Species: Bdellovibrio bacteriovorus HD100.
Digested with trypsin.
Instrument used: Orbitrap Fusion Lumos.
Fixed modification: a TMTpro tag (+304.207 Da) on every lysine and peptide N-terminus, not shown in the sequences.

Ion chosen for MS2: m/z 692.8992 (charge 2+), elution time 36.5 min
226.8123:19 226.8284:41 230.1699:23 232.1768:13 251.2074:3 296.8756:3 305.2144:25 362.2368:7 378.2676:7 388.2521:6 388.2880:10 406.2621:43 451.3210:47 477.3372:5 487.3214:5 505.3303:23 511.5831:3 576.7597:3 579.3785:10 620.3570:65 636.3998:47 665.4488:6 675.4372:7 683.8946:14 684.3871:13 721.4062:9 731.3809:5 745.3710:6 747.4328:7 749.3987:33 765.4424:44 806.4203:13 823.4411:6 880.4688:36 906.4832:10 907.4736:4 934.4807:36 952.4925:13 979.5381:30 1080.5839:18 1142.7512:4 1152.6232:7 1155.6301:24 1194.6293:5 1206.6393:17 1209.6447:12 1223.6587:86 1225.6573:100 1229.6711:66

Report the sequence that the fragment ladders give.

The neutral mass of the precursor (m/z 692.8992, 2+) is 1383.784 Da.

y fragments, read from the C-terminus, starting with one water and one proton (19.018):
y1 451.3210: +432.3032 = K(+304.21)
y2 579.3785: +128.0575 = Q
y3 636.3998: +57.0213 = G
y4 765.4424: +129.0426 = E
y5 880.4688: +115.0264 = D
y6 979.5381: +99.0693 = V
MH+ exceeds the last y ion by 405.25, corresponding to T with the terminal +304.21

Reading the b ions from the N-terminus, with a proton (1.007) as the start:
b1 406.2621: +405.2548 = T with the terminal +304.21
b2 505.3303: +99.0682 = V
b3 620.3570: +115.0267 = D
b4 749.3987: +129.0417 = E
b5 806.4203: +57.0216 = G
b6 934.4807: +128.0604 = Q
Whole peptide (MH+, less water) minus the last b ion: 432.30 = K(+304.21)

Assigned peptide TVDEGQK, theoretical mass 1383.785 Da.

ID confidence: near certain
Peak identities:
451.3210,y1
579.3785,y2
636.3998,y3
765.4424,y4
880.4688,y5
979.5381,y6
406.2621,b1
505.3303,b2
620.3570,b3
749.3987,b4
806.4203,b5
934.4807,b6
747.4328,y4-H2O
487.3214,b2-H2O
378.2676,a1
477.3372,a2
721.4062,a4
906.4832,a6
683.8946,precursor-H2O++
684.3871,precursor-NH3++
305.2144,cleaved tag